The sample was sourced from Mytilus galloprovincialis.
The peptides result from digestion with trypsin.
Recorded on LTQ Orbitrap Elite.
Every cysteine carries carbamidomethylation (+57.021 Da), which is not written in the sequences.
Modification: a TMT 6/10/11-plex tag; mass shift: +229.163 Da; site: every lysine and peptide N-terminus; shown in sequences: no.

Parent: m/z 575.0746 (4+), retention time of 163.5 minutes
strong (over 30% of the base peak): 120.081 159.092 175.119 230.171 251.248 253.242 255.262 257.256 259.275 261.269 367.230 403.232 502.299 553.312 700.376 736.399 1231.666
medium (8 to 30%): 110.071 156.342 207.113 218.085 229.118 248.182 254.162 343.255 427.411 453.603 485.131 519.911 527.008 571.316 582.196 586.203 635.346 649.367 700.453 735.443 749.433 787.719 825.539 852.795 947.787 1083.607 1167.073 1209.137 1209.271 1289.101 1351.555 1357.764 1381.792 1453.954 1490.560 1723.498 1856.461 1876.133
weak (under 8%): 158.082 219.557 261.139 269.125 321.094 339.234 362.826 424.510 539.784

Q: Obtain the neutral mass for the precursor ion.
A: From (m/z − 1.00728) × 4 we get 2296.269 Da.

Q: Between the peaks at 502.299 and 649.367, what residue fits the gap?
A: Subtraction gives 147.068, which matches the residue mass of phenylalanine (F) (147.068).

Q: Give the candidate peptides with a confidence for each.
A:
1) HWFIPRPGIIDSFVVER [confident]

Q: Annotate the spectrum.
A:
mz,ion
175.119,y1
403.232,y3
502.299,y4
649.367,y5
736.399,y6
1231.666,y11
367.230,b1
553.312,b2
700.376,b3
339.234,a1
229.118,ID internal
254.162,PR internal
110.071,immonium H
120.081,immonium F
159.092,immonium W
230.171,cleaved tag

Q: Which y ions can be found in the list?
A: y1, y3, y4, y5, y6 and y11.